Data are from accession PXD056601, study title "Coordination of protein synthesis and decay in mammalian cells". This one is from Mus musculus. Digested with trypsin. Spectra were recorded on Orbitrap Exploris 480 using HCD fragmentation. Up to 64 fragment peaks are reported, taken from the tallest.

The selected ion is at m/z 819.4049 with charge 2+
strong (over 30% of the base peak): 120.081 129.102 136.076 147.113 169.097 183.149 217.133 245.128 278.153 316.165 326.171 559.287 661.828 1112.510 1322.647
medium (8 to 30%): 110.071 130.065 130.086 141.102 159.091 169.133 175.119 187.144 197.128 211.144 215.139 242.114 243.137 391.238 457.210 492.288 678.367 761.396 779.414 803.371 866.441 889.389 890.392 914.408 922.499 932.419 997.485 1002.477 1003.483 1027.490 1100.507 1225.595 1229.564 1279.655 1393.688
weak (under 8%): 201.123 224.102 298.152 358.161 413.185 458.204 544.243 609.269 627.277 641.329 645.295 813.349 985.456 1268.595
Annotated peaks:
| m/z | ion |
|---|---|
| 147.113 | y1 +K |
| 278.153 | y2 +M |
| 391.238 | y3 +I |
| 492.288 | y4 +T |
| 678.367 | y5 +W |
| 779.414 | y6 +T |
| 866.441 | y7 +S |
| 997.485 | y8 +M |
| 1112.510 | y9 +D |
| 1225.595 | y10 +L |
| 1322.647 | y11 +P |
| 661.828 | y11++ |
| 1393.688 | y12 +A |
| 245.128 | b2 +FP |
| 316.165 | b3 +A |
| 641.329 | b6 +PLD |
| 129.102 | y1-H2O |
| 130.086 | y1-NH3 |
| 761.396 | y6-H2O |
| 298.152 | b3-H2O |
| 1229.564 | b11-H2O |
| 217.133 | a2 |
| 141.102 | internal PA-CO |
| 169.097 | internal PA |
| 183.149 | internal PL-CO |
| 187.144 | internal TI-CO |
| 197.128 | internal TI-H2O |
| 211.144 | internal PL |
| 215.139 | internal TI |
| 326.171 | internal PLD |
| 457.210 | internal PLDM |
| 544.243 | internal PLDMS |
| 645.295 | internal PLDMST |
| 120.081 | F immonium |
| 159.091 | W immonium |
Candidate peptides:
- FPAPLDMSTWTIMK - 99%
PTMs: none | Molecular formula: C76H116N16O20S2 | Calculated mass: 1636.7993 Da | Precursor error: -2.5 ppm | Share of listed intensity explained: 73% | Source protein: Mitochondrial glutathione transporter SLC25A40 (Slc25a40, Q8BGP6) | Position in protein: 276-289 | Protein's organism: Mus musculus | Precursor neutral mass: 1636.795 Da | Stretches of unproven order: F1-P2